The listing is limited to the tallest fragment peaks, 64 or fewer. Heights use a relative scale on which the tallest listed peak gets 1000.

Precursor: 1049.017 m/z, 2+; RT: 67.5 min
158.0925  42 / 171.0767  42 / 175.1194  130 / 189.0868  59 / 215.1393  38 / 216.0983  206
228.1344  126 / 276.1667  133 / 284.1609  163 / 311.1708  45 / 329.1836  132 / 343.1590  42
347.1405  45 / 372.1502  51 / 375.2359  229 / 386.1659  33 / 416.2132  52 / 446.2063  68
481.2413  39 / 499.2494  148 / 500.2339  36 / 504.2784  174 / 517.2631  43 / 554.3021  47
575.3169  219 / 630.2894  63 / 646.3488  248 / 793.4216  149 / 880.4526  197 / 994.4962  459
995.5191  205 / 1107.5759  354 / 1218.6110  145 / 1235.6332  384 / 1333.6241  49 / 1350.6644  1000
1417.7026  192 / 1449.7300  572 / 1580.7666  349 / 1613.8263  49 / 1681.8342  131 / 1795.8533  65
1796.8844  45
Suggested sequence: STINTMVDQLNSFAAEVTR
Confidence in the match: 99%
Formula: C88H145N25O32S
Calculated monoisotopic mass: 2096.0208 Da
Intensity explained: 91%
Bonds covered: 17 of 18
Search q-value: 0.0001
From protein: histidine kinase (MXAN_6735, Q1CXM1)
Protein positions: 777-795
Species: Myxococcus xanthus
Residues whose order the peaks leave open: S1-T2
Assigned peaks:
y1-NH3: 158.09
b2-H2O: 171.08
y1: 175.12
b2: 189.09
TI internal: 215.14
NT internal: 216.10
IN internal: 228.13
y2: 276.17
b3-H2O: 284.16
TIN-H2O internal: 311.17
TIN internal: 329.18
VDQ internal: 343.16
NTM internal: 347.14
y3: 375.24
b4: 416.21
NTMV internal: 446.21
b5-H2O: 499.25
b5-NH3: 500.23
y4: 504.28
b5: 517.26
y10++: 554.30
y5: 575.32
b6-H2O: 630.29
y6: 646.35
y7: 793.42
y8: 880.45
y9: 994.50
y10: 1107.58
y11-NH3: 1218.61
y11: 1235.63
y12-NH3: 1333.62
y12: 1350.66
y13: 1449.73
y14: 1580.77
y15: 1681.83
y16: 1795.85

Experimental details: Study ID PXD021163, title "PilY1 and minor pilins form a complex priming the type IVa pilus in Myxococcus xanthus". Sample from Myxococcus xanthus DK 1622. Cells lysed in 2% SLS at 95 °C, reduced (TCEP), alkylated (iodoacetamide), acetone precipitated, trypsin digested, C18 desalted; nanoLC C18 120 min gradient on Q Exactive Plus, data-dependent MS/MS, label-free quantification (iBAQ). Recorded for this sample: strain: DK1622 derivative. Protein cleavage by trypsin.